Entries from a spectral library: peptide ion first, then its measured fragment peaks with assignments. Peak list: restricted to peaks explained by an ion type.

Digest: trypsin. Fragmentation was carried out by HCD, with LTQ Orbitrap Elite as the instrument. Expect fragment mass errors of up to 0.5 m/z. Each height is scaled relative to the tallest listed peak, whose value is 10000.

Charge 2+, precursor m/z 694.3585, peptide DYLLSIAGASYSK
129.13,988 [y1-H2O];
136.07,1464 [immonium Y];
147.10,956 [y1];
216.16,610 [y2-H2O];
234.14,1531 [y2];
251.10,8350 [a2];
279.13,10000 [b2];
364.19,488 [a3];
392.17,4932 [b3];
393.12,872 [b3 isotope];
397.25,1433 [y3];
466.22,392 [y4-H2O];
484.23,2174 [y4];
485.12,428 [y4 isotope];
487.27,418 [b4-H2O];
505.35,787 [b4];
555.29,1021 [y5];
556.17,368 [y5 isotope];
574.42,1305 [b5-H2O];
612.32,3918 [y6];
613.23,941 [y6 isotope];
665.48,407 [y7-H2O];
683.36,5068 [y7];
684.34,1237 [y7 isotope];
796.52,2079 [y8];
797.43,897 [y8 isotope];
865.46,426 [y9-H2O];
883.52,7495 [y9];
884.56,2830 [y9 isotope];
978.51,393 [y10-H2O];
996.62,4705 [y10];
997.59,1909 [y10 isotope];
1109.68,1149 [y11];
1110.62,680 [y11 isotope]
Certainty: almost certain, 99%

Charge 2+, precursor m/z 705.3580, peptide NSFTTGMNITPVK
129.12,5325 [y1-H2O];
147.14,2401 [y1];
174.06,2479 [a2];
202.14,5640 [b2];
246.07,2144 [y2];
331.16,3063 [b3-H2O];
343.18,10000 [y3];
348.98,5926 [b3];
444.33,6275 [y4];
533.20,2743 [b5-H2O];
696.60,2122 [prec-H2O²⁺];
859.48,4344 [y8];
943.51,2396 [y9-NH3];
960.55,3267 [y9];
1061.58,6968 [y10];
1062.49,3283 [y10 isotope];
1208.75,3505 [y11]
Certainty: almost certain, 99%

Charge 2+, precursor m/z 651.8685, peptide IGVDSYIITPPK
129.10,692 [y1-H2O];
136.09,295 [immonium Y];
143.10,458 [a2];
147.10,384 [y1];
171.06,1989 [b2];
244.19,1465 [y2];
270.21,489 [b3];
323.22,498 [y3-H2O];
341.22,10000 [y3];
385.23,638 [b4];
424.31,212 [y4-H2O];
442.31,2385 [y4];
443.31,410 [y4 isotope];
472.31,215 [b5];
555.39,826 [y5];
556.35,206 [y5 isotope];
617.32,233 [b6-H2O];
635.38,575 [b6];
668.48,1219 [y6];
669.49,331 [y6 isotope];
748.37,308 [b7];
831.55,1365 [y7];
832.47,438 [y7 isotope];
918.56,1493 [y8];
919.56,712 [y8 isotope];
944.59,212 [b9-H2O];
1015.64,262 [y9-H2O];
1033.62,2991 [y9];
1034.62,1338 [y9 isotope];
1132.72,729 [y10];
1133.64,388 [y10 isotope];
1189.69,2471 [y11];
1190.68,1407 [y11 isotope]
Certainty: almost certain, 99%

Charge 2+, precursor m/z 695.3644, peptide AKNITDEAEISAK
129.04,10000 [y1-H2O];
200.09,7289 [b2];
305.07,2030 [y3];
314.21,3054 [b3];
399.22,2674 [a4];
418.13,3057 [y4];
427.28,2331 [b4];
528.20,1364 [b5];
547.41,6672 [y5];
548.34,2166 [y5 isotope];
686.29,2521 [prec-H2O²⁺];
862.49,1883 [y8];
963.60,6139 [y9];
964.48,3063 [y9 isotope];
1076.64,3575 [y10];
1190.61,5808 [y11];
1191.62,3051 [y11 isotope]
Certainty: almost certain, 99%